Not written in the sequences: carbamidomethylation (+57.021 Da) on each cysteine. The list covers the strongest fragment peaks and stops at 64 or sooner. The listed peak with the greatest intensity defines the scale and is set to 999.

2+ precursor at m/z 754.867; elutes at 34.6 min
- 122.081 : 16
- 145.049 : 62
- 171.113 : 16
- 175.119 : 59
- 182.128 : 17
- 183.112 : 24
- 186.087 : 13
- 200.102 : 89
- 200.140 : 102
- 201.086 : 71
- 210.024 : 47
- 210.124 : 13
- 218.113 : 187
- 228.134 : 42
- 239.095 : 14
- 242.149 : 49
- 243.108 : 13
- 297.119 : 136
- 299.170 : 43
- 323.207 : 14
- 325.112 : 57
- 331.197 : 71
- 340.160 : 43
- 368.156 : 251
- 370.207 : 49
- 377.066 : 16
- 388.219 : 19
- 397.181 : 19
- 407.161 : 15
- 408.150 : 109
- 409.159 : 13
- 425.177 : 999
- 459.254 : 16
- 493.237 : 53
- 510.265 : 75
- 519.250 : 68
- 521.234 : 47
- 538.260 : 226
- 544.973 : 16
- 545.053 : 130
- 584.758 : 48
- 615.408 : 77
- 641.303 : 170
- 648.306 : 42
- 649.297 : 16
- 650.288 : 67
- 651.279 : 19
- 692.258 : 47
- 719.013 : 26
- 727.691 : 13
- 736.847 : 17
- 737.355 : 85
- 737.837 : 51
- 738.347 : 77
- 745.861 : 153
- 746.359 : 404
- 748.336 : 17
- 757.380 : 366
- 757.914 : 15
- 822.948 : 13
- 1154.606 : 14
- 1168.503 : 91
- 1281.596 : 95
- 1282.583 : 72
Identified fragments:
m/z 175.12: y1
m/z 519.25: y4
m/z 650.29: y5
m/z 1168.50: y10
m/z 584.76: y10++
m/z 1281.60: y11
m/z 641.30: y11++
m/z 228.13: b2
m/z 746.36: b7
m/z 210.12: b2-H2O
m/z 323.21: b3-H2O
m/z 200.14: a2
m/z 745.86: precursor-H2O++
Top hit: QVLGND[Dehydrated]HLMSQER
Match probability: 0.85
Other possibilities: something unlisted (confidence 0.15)
PTMs: dehydration on D6
Monoisotopic mass: 1507.7202 Da
Cleavages seen: 6 of 12
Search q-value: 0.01
Protein's organism: Synechocystis sp.
Measured neutral mass: 1507.719 Da
Residues the ladder does not order: Q1-V2, G4-H7, S10-E12

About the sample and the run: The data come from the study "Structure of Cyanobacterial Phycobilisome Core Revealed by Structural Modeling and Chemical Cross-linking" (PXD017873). The sample material stems from Synechocystis sp. PCC 6803 substr. GT-S. The study aims to model the structure of the cyanobacterial phycobilisome core and its coupling to the photosystems. Isolated phycobilisome core preparations were cross-linked with an isotope-coded cross-linker, and the cross-links were identified by mass spectrometry. The cross-link restraints were combined with homology modeling. Sample conditions: treatment: BS3 chemical cross-linking. The protease here was trypsin. The measurements were made on Q Exactive HF.